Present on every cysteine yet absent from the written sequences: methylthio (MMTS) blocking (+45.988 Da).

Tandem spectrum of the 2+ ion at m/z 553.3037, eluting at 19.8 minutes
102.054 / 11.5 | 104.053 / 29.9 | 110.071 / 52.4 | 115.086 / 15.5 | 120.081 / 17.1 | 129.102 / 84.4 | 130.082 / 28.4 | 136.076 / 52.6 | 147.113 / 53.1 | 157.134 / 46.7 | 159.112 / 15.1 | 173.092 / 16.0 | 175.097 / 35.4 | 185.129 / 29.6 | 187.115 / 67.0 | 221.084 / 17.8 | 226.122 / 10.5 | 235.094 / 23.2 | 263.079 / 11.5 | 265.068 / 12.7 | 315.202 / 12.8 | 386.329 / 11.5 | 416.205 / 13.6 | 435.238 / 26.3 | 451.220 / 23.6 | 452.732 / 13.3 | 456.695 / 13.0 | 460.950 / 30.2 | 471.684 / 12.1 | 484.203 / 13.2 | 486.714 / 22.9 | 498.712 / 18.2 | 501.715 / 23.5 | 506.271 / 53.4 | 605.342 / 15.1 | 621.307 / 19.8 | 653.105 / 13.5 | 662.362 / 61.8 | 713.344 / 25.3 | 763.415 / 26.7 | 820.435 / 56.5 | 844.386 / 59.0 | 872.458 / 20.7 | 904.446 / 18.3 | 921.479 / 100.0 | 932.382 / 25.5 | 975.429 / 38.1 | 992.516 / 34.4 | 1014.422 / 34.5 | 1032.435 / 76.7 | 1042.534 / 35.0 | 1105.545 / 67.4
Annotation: y3 +PYR (435.238) | y4 +A (506.271) | y5 +V (605.342) | y6 +G (662.362) | y7 +T (763.415) | y8 +G (820.435) | y9 +T (921.479) | y10 +A (992.516) | b2 +IA (185.129) | y9-NH3 (904.446) | y9-NH3 2+ (452.732) | a2 (157.134) | immonium Y (136.076)
Peptide candidates: {"IATGTGVAPYR": "very strong, 99%"}
Mass error: +0.1 ppm | Bonds covered: 8 of 10 | Observed mass: 1104.593 Da | Specificity: one end was not made by the enzyme | Order not fixed by the main ion series: P9-R11

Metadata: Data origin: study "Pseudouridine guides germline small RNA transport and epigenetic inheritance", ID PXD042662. Organism: Arabidopsis thaliana. Recorded for this sample: extract: anti-GFP immunoprecipitation. enzyme=trypsin. Instrument | Orbitrap Exploris 480.